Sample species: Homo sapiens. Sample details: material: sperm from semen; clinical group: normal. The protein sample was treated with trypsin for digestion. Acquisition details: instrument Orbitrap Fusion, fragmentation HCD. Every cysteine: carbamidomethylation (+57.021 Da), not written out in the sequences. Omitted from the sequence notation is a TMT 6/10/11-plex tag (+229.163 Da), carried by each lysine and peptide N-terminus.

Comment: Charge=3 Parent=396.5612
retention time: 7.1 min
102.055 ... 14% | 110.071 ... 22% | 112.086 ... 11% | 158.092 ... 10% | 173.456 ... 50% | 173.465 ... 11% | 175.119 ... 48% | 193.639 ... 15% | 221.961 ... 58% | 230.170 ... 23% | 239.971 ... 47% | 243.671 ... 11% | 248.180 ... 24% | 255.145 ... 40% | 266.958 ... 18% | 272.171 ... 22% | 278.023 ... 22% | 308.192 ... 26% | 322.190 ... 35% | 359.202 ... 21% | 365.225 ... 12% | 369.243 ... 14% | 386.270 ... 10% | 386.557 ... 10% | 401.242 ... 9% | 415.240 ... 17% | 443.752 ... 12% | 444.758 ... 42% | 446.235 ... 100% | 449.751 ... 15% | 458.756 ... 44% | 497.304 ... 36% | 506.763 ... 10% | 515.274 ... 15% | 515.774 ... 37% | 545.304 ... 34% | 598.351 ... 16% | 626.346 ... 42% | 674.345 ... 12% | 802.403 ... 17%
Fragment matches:
102.055: imm. E
112.086: imm. R-NH3
158.092: y1-NH3
175.119: y1
193.639: b1²⁺
230.170: tag ion
255.145: y2-NH3
272.171: y2
322.190: b3²⁺
359.202: y3
386.270: b1
415.240: b5²⁺
446.235: y4
449.751: b6-H2O²⁺
458.756: b6²⁺
497.304: b2-NH3
545.304: y5
626.346: b3-NH3
674.345: y6
802.403: y7
Likeliest peptide: RQEVSSPR
Match probability: 0.99
Alternative assignments: -
Modifications: only the fixed ones; Elemental formula: C46[13C]4H87N16[15N]O16; Monoisotopic mass: 1186.6621 Da; Intensity explained: 55%; Backbone bonds with an ion: 7 of 7; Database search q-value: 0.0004; Taxon: Homo sapiens; Stretches of unproven order: none